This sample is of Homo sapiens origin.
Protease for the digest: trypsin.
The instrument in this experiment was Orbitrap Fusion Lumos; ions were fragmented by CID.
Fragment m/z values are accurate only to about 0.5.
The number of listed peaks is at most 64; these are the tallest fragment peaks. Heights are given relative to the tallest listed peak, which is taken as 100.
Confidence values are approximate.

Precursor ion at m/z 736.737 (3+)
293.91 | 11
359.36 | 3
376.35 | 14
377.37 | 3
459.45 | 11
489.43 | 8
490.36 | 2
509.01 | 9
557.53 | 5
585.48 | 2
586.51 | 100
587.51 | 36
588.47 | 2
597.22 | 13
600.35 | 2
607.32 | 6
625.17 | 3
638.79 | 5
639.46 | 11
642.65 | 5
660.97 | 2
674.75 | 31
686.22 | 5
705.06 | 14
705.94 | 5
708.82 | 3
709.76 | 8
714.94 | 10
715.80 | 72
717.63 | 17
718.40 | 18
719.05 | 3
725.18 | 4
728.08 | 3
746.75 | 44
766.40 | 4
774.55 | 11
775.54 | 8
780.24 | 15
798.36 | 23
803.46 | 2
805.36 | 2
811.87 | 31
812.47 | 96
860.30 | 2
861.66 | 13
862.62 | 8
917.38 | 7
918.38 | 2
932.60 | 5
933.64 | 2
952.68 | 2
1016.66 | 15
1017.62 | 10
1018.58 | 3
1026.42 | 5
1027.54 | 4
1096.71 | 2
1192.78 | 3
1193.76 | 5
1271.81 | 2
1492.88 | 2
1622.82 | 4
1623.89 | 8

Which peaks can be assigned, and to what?
376.35 → y1 +K[+229.1629]
489.43 → y2 +I
586.51 → y3 +P
293.91 → y3^2+
717.63 → y4 +M
774.55 → y5 +G
861.66 → y6 +S
932.60 → y7 +A
1192.78 → y9 +PY
597.22 → y9^2+
459.45 → b6^2+
1016.66 → b7 +V
509.01 → b7^2+
557.53 → b8^2+ +P
638.79 → b9^2+ +Y
674.75 → b10^2+ +A
746.75 → b12^2+ +SG
1622.82 → b13 +M
811.87 → b13^2+
377.37 → y1 13C
490.36 → y2 13C
587.51 → y3 13C
862.62 → y6 13C
933.64 → y7 13C
1017.62 → b7 13C

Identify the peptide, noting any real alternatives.
[+229.1629]-RPM[+15.9949]ASEVPYASGMPIK[+229.1629]
Probability correct: 99%

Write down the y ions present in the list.
y1, y2, y3, y4, y5, y6, y7 and y9.

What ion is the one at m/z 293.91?
m/z: 293.91 | Ion: y3^2+ | Description: the last 3 residues (PIK), charge 2+